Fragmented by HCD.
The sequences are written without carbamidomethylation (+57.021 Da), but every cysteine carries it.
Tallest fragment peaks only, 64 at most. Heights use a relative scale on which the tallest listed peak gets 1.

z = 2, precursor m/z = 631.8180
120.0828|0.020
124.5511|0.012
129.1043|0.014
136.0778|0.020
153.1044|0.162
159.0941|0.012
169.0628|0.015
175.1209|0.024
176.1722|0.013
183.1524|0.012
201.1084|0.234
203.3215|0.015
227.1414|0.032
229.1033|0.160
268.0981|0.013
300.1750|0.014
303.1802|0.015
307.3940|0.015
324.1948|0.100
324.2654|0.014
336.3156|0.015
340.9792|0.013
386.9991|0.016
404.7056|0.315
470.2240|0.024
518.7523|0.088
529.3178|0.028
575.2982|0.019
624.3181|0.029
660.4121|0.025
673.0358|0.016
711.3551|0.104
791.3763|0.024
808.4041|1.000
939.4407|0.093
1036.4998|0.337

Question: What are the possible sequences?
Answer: (ac)-ALPMPSSFSQR
Reliability: 99%
Other candidates: none

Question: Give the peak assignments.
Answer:
* 120.0828 = immonium F
* 175.1209 = y1
* 201.1084 = int. PM-CO
* 227.1414 = b2
* 229.1033 = int. PM
* 303.1802 = y2
* 324.1948 = b3
* 404.7056 = y7²⁺
* 470.2240 = y8²⁺
* 518.7523 = y9²⁺
* 575.2982 = y10²⁺
* 624.3181 = y5
* 711.3551 = y6
* 791.3763 = y7-NH3
* 808.4041 = y7
* 939.4407 = y8
* 1036.4998 = y9

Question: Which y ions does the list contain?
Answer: y1, y2, y5, y6, y7, y8, y9 and y10.

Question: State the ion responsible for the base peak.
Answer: The peak at m/z 808.4041 is assigned to y7, which represents the last 7 residues (PSSFSQR), charge 1+.

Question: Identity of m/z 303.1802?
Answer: The ion y2 accounts for m/z 303.1802: the last 2 residues (QR), charge 1+.